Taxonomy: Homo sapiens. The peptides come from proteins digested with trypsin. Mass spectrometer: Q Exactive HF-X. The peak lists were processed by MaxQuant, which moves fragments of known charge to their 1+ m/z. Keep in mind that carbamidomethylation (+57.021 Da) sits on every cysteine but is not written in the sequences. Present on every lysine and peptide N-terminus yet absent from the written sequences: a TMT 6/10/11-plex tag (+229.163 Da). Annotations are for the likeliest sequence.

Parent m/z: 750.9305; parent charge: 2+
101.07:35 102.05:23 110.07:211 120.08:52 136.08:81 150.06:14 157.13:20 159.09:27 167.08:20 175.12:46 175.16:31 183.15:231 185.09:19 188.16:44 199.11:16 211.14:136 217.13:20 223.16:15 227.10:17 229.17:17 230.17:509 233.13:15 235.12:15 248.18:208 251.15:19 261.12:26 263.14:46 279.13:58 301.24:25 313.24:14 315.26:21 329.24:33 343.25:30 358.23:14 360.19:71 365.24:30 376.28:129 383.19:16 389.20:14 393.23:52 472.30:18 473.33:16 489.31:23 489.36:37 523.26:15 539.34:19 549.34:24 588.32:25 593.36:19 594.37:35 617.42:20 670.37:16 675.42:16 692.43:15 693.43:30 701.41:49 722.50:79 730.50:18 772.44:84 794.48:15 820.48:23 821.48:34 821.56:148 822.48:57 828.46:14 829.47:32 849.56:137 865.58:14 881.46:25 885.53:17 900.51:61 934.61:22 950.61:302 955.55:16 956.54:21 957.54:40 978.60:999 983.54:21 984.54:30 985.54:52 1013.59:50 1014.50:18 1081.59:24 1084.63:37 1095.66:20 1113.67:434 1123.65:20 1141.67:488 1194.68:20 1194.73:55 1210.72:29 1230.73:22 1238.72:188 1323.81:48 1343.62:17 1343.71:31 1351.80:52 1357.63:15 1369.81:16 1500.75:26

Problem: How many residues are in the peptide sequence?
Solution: Residue count: 8.

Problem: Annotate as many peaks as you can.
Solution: 150.06: y1; 263.14: y2; 360.19: y3; 523.26: y4; 393.23: b1; 849.56: b3; 978.60: b4; 1141.67: b5; 1238.72: b6; 1351.80: b7; 1123.65: b5-H2O; 365.24: a1; 722.50: a2; 821.56: a3; 950.61: a4; 1113.67: a5; 1210.72: a6; 1323.81: a7; 102.05: immonium E; 136.08: immonium Y; 230.17: cleaved tag

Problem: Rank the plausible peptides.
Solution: YKVEYPIM (98%)

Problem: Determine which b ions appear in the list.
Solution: b1, b3, b4, b5, b6 and b7.

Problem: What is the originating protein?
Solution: Glutathione S-transferase 3, mitochondrial (MGST3, O14880), residues 36 to 43.

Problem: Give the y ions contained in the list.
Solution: y1, y2, y3 and y4.

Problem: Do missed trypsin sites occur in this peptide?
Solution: Cleavage was missed after K2, for a total of 1.